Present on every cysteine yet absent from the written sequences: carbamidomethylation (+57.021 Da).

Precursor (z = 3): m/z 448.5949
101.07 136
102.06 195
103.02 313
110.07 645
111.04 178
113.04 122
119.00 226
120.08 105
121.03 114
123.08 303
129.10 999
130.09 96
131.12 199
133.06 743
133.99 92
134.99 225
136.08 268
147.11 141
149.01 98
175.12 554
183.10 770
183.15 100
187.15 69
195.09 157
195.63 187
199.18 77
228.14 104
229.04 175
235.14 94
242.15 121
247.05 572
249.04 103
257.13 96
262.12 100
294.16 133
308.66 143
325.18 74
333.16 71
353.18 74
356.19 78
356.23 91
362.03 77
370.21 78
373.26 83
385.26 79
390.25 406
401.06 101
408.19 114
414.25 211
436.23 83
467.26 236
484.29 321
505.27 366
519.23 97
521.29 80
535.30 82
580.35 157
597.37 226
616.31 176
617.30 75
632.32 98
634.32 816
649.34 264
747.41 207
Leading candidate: KVQQLIEDSKR
ID confidence: 0.99
Other possibilities: none
Modified residues: none
Elemental formula: C57H102N18O19
Calculated mass: 1342.7569 Da
Precursor error: +4.5 ppm
Bonds covered: 7 of 10
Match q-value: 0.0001
Source protein: Ribonuclease Y (rny, Q1PVG9)
Species: Kuenenia stuttgartiensis
Peak identities: {"101.07": "imm Q", "102.06": "imm E", "175.12": "y1", "195.63": "y3++", "308.66": "y5-H2O++", "356.19": "internal VQQ", "356.23": "b3", "370.21": "internal QQL", "390.25": "y3", "467.26": "b4-NH3", "484.29": "b4", "505.27": "y4", "580.35": "b5-NH3", "597.37": "b5", "616.31": "y5-H2O", "634.32": "y5", "747.41": "y6"}

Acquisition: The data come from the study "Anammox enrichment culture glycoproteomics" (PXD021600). Species in the dataset: Candidatus Kuenenia stuttgartensis and Candidatus Brocadia sapporoensis. Conditions of this sample: material: enrichment culture biomass. The protease used was trypsin. Peptides were fragmented with HCD and the spectra were recorded on Q Exactive.